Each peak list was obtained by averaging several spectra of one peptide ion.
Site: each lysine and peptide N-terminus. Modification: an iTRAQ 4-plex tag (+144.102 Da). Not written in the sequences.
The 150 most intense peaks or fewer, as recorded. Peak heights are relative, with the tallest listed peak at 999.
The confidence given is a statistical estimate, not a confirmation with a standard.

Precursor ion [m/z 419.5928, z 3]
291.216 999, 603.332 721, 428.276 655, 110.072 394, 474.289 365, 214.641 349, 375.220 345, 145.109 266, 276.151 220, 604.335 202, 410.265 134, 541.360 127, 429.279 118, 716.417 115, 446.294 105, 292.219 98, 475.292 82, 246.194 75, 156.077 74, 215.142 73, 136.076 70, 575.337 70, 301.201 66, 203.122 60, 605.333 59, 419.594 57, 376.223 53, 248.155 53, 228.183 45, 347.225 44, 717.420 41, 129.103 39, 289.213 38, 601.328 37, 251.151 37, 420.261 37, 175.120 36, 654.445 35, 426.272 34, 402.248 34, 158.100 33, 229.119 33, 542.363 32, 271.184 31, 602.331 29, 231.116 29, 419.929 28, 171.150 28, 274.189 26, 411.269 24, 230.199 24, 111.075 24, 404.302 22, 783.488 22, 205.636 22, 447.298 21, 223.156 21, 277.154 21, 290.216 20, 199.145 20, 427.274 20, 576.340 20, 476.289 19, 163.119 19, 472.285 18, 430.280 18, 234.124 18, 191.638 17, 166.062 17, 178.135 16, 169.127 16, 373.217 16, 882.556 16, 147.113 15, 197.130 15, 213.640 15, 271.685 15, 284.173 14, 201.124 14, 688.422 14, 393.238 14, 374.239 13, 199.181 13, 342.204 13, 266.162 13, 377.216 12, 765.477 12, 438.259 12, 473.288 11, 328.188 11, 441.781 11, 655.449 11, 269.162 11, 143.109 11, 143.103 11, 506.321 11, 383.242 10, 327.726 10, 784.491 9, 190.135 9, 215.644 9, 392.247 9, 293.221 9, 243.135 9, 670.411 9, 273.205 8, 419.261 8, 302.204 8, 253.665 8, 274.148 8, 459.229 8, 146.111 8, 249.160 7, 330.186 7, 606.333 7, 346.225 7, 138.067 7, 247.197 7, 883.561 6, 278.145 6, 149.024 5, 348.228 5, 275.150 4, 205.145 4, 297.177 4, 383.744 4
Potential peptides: {"MVVELLHK": "almost certain"}
Formula: C52[13C]6H101N13[15N]2O13S
Matched intensity: 84%
Order taken from the database: none
Ions assigned:
291.216,y1
428.276,y2
214.641,y2++
541.360,y3
271.184,y3++
654.445,y4
327.726,y4++
783.488,y5
392.247,y5++
882.556,y6
441.781,y6++
276.151,b1
375.220,b2
474.289,b3
603.332,b4
716.417,b5
273.205,y1-H2O
274.189,y1-NH3
410.265,y2-H2O
765.477,y5-H2O
383.242,y5-H2O++
248.155,a1
347.225,a2
446.294,a3
575.337,a4
688.422,a5
419.594,precursor+++
171.150,internal VV-CO
199.145,internal VV
201.124,internal VE-CO
215.142,internal EL-CO
223.156,internal LH-CO
229.119,internal VE
243.135,internal EL
251.151,internal LH
328.188,internal VVE
342.204,internal VEL
110.072,immonium H
145.109,tag ion
111.075,immonium H isotope
146.111,tag ion isotope
249.160,a1 isotope
271.685,y3++ isotope
277.154,b1 isotope
292.219,y1 isotope
293.221,y1 2nd isotope
348.228,a2 isotope
376.223,b2 isotope
383.744,y5-H2O++ isotope
411.269,y2-H2O isotope
419.929,precursor+++ isotope
420.261,precursor+++ 2nd isotope
429.279,y2 isotope
430.280,y2 2nd isotope
447.298,a3 isotope
475.292,b3 isotope
476.289,b3 2nd isotope
542.363,y3 isotope
576.340,a4 isotope
604.335,b4 isotope
605.333,b4 2nd isotope
606.333,b4 3rd isotope
655.449,y4 isotope
717.420,b5 isotope
784.491,y5 isotope
883.561,y6 isotope

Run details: In terms of species, the sample is from Plasmodium falciparum. The method of fragmentation was HCD.